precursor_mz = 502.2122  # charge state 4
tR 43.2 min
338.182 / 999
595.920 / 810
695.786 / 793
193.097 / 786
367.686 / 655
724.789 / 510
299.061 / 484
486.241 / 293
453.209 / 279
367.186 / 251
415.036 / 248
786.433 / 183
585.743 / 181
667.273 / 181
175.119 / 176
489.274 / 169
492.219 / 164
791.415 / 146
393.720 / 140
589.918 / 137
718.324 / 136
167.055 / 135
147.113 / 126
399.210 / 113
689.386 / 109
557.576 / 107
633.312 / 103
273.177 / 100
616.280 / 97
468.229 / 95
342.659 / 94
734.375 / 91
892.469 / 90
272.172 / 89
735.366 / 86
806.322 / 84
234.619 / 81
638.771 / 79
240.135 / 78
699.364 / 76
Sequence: GYDRGYDRYEDYDYR, firm
Modified residues: none | Calculated mass: 2004.8238 Da | Cleavages seen: 7 of 14 | Source protein: Transformer-2 protein homolog alpha (TRA2A, Q13595) | Protein's organism: Homo sapiens | Measured neutral mass: 2004.820 Da | Residues whose order the peaks leave open: G1-Y2, G5-D11
Peak assignments: y1 175.119, y2 338.182, y3 453.209, y12^3 557.576, y13^3 595.920, b4 492.219, b11^2 695.786, y9-H2O^2 638.771, a2 193.097

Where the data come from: The origin of the sample is Homo sapiens. Sample details: strain: U2OS; treatment: hydroxyurea; time: 24 h; extract: His10-SUMO-2 conjugate purification (denaturing). Protein cleavage by trypsin. Precursor fragmentation: HCD.